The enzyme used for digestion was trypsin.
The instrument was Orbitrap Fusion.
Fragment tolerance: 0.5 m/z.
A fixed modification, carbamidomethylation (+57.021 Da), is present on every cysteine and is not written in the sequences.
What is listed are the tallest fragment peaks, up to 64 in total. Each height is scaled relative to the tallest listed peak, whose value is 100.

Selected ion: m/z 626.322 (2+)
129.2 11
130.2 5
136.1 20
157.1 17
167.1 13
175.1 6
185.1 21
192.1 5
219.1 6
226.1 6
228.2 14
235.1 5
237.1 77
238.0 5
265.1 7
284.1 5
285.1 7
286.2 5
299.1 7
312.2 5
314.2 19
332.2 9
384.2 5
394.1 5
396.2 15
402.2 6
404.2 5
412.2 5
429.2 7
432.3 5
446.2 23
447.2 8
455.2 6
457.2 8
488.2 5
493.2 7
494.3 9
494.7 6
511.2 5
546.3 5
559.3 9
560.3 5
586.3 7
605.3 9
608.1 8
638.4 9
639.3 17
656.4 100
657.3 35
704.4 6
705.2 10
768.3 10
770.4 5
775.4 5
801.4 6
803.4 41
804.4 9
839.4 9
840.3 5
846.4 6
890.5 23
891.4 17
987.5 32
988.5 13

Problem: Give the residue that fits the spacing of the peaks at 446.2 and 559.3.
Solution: Delta = 113.1; match: leucine or isoleucine (L/I) (residue mass 113.1).

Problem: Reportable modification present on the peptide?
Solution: No, nothing to report.

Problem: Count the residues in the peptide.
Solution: Residues: 11.

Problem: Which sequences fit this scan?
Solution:
1) TYPSFPLGQNK (prob. 99%)

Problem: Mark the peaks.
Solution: y4 = 446.2 | y5 = 559.3 | y6 = 656.4 | y7 = 803.4 | y7++ = 402.2 | y8 = 890.5 | y9 = 987.5 | y9++ = 494.3 | b2 = 265.1 | y1-H2O = 129.2 | y4-NH3 = 429.2 | y6-H2O = 638.4 | y6-NH3 = 639.3 | a2 = 237.1 | imm. Y = 136.1 | y4 isotope = 447.2 | y6 isotope = 657.3 | y7 isotope = 804.4 | y9 isotope = 988.5

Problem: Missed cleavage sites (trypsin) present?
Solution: None were missed.

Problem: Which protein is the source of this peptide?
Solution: Peptidase M23B (Tery_1170, Q116P3), residues 71 to 81.